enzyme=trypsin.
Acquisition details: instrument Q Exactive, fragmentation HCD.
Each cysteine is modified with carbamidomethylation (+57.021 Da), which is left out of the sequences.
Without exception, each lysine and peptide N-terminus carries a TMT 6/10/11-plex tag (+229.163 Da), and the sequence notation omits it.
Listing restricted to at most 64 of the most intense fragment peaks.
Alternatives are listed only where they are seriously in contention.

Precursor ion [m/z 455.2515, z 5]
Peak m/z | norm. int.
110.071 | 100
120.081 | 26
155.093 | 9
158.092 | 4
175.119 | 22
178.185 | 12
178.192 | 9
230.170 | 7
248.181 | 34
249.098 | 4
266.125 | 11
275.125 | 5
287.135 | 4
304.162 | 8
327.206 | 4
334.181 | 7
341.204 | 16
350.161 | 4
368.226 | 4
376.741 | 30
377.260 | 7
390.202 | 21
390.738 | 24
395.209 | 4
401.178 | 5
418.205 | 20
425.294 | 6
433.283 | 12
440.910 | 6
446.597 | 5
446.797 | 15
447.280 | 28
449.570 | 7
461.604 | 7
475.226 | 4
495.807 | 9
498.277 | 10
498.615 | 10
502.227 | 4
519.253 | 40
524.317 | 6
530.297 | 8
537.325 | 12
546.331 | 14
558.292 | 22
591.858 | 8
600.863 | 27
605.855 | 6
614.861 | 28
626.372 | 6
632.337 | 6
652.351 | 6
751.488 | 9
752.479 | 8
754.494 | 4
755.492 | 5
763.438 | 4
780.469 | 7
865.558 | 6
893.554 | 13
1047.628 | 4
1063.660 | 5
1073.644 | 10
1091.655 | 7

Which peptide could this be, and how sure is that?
{"RHTGVIPTHHQFITNER": "99%"}

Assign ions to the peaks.
immonium H = 110.071; y4 = 519.253; b6++ = 447.280; b9++ = 614.861; immonium F = 120.081; b5++ = 390.738; y1 = 175.119; y3 = 418.205; b4++ = 341.204; b8++ = 546.331; b6 = 893.554; b8-H2O++ = 537.325; internal HQ = 266.125; b11+++ = 498.615; b8-H2O = 1073.644; b7++ = 495.807; y2 = 304.162; a5 = 752.479; whole tag = 230.170; b8 = 1091.655; b5 = 780.469; b9-H2O++ = 605.855; y5 = 632.337; a6 = 865.558; a8 = 1063.660; internal HH = 275.125; y3-NH3 = 401.178; y1-NH3 = 158.092; b5-NH3 = 763.438; y2-NH3 = 287.135; y4-NH3 = 502.227